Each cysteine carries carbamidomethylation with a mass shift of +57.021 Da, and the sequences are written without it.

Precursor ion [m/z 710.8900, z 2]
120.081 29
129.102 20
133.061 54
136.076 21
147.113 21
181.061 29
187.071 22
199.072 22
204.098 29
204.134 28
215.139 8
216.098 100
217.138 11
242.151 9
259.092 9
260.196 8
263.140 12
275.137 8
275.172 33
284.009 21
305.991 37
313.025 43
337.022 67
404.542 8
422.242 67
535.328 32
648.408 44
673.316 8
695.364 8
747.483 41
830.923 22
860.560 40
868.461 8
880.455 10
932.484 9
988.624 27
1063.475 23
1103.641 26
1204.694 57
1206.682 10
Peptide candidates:
  SQTDQLVLIFAGK as its M+1 isotope (confidence 90%)
Elemental formula: C64H106N16O20
Calculated monoisotopic mass: 1418.7769 Da
Intensity explained: 56%
Backbone bonds with an ion: 11 of 12
Protein's organism: Homo sapiens
Measured neutral mass: 1419.765 Da (M+1 peak)
Residues whose order the peaks leave open: S1-Q2
Ion assignments: b2 216.098, y4 422.242, y11 1204.694, y6 648.408, y7 747.483, y8 860.560, y3 275.172, y5 535.328, F immonium 120.081, y2 204.134, y9 988.624, y10 1103.641, b2-NH3 199.072, y1 147.113, y1-H2O 129.102, int. QL 242.151, b6 673.316

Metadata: The biological source of the sample is Homo sapiens. The proteins had been digested by trypsin. Frag. method: HCD.